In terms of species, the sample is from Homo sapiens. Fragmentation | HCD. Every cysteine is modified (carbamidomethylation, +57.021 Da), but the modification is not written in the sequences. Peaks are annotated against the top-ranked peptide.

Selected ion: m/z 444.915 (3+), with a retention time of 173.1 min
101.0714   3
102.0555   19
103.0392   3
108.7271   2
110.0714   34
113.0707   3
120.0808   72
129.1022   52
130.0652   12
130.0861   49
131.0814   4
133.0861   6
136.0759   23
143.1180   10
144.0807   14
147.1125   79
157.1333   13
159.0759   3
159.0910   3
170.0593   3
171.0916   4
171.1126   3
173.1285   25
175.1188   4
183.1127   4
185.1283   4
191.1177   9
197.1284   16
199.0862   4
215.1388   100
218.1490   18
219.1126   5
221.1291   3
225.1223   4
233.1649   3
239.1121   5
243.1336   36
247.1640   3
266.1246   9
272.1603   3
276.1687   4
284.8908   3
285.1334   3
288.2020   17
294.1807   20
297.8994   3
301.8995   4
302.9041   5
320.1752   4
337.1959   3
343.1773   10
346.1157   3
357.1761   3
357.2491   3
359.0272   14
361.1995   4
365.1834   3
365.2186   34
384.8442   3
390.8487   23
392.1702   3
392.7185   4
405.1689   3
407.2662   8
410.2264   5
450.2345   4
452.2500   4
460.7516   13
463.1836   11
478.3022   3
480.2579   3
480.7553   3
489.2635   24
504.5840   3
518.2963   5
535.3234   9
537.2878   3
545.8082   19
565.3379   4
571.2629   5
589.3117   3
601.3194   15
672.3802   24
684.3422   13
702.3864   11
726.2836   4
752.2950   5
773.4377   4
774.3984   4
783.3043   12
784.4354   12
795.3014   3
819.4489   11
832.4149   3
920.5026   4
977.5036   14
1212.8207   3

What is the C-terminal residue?
K, lysine.

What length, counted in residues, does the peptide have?
It contains 11 residues.

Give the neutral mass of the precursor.
1331.723 Da; that is (m/z − 1.00728) times 3.

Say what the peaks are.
{"147.11": "y1 +K", "294.18": "y2 +F", "407.27": "y3 +L", "535.32": "y4 +Q", "672.38": "y5 +H", "819.45": "y6 +F", "410.23": "y6²⁺", "920.50": "y7 +T", "460.75": "y7²⁺", "489.26": "y8²⁺ +G", "545.81": "y9²⁺ +L", "243.13": "b2 +LE", "129.10": "y1-H2O", "130.09": "y1-NH3", "276.17": "y2-H2O", "518.30": "y4-NH3", "480.26": "y8-H2O²⁺", "537.29": "y9-NH3²⁺", "601.32": "y10-H2O²⁺", "225.12": "b2-H2O", "215.14": "a2", "131.08": "int GT-CO", "143.12": "int LG-CO", "159.08": "int GT", "171.11": "int LG", "266.12": "int HQ", "272.16": "int LGT", "285.13": "int FH", "101.07": "immonium Q", "102.06": "immonium E", "110.07": "immonium H", "120.08": "immonium F", "480.76": "y8-H2O²⁺ M+1"}

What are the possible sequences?
LELGTFHQLFK, firm, 99%

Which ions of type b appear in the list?
b2.

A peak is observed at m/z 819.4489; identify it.
It is y6 at m/z 819.4489: the last 6 residues (FHQLFK), charge 1+.